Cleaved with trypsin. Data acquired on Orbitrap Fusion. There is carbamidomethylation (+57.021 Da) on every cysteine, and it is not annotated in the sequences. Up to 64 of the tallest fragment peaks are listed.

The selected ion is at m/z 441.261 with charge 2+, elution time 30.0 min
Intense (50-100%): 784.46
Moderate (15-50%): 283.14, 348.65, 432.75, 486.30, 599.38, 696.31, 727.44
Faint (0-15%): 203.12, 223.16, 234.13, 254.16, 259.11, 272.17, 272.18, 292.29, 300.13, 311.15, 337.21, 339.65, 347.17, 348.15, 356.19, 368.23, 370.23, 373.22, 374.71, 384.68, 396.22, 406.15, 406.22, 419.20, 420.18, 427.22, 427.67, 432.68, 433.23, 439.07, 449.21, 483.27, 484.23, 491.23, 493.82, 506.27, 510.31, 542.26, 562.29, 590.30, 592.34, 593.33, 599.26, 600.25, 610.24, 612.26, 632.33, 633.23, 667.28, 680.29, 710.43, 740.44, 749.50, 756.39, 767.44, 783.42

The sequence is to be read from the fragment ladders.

The neutral mass is 880.507 Da for the 2+ precursor at m/z 441.261.

y ions in order from the C-terminus, measured from water plus a proton (19.018):
y2 272.17: +253.15 = a gap that fits P + R (order open)
y3 373.22: +101.05 = T
y4 486.30: +113.08 = L/I
y5 599.38: +113.08 = L/I
y6 727.44: +128.06 = Q
y7 784.46: +57.02 = G
From the final y ion to the full peptide (MH+): 97.05 = P

Series: b; read from: N-terminus; start: a proton (1.007):
b(n) 283.14: +282.13 = a gap (residues unknown)
b(n) 396.22: +113.08 = L/I

Sequence with mass gaps: PGQLLT[253.15 Da]. Any L could be I.

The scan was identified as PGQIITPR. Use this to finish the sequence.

253.15 Da is PR, whose residues add up to 253.154.
Calculated mass 880.513 Da; observed 880.507 Da.

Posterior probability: 0.99
Peak assignments:
| m/z | ion |
|---|---|
| 272.17 | y(2) |
| 283.14 | b(3) |
| 356.19 | y(3)-NH3 |
| 368.23 | a(4) |
| 373.22 | y(3) |
| 396.22 | b(4) |
| 432.75 | p-NH3²⁺ |
| 486.30 | y(4) |
| 592.34 | b(6)-H2O |
| 593.33 | b(6)-NH3 |
| 599.38 | y(5) |
| 710.43 | y(6)-NH3 |
| 727.44 | y(6) |
| 767.44 | y(7)-NH3 |
| 784.46 | y(7) |